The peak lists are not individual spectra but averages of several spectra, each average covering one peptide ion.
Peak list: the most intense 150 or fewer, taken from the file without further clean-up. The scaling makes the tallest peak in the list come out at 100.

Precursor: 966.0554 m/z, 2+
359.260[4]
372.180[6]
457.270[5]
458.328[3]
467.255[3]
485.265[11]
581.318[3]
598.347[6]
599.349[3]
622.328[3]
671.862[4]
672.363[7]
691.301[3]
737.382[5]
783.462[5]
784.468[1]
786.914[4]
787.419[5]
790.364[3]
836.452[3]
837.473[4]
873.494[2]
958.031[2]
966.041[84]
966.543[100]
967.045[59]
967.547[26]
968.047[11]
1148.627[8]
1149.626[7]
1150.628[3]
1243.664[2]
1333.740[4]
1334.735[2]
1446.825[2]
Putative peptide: SVANIIGKPEAYVMVVLK (prob. 0.99)
Share of listed intensity explained: 94%; Bonds covered: 10 of 17; Stretches of unproven order: S1-A3, G7-K8, P9-Y12, L17-K18
Peak labels:
359.260: y3
372.180: b4
457.270: a5
458.328: y4
467.255: b5-H2O
485.265: b5
581.318: b6-NH3
598.347: b6
599.349: b6 isotope
622.328: b12^2
671.862: b13^2
691.301: internal-PEAYVM
737.382: b14^2
783.462: b8
784.468: b8 isotope
786.914: b15^2
787.419: b15^2 isotope
836.452: b16^2
837.473: y15^2
966.041: prec^2
966.543: prec^2 isotope
967.045: prec^2 2nd isotope
967.547: prec^2 3rd isotope
1148.627: y10
1149.626: y10 isotope
1150.628: y10 2nd isotope
1243.664: b12
1333.740: y12
1334.735: y12 isotope
1446.825: y13

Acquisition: The sample originates from Zea mays. These are CID spectra.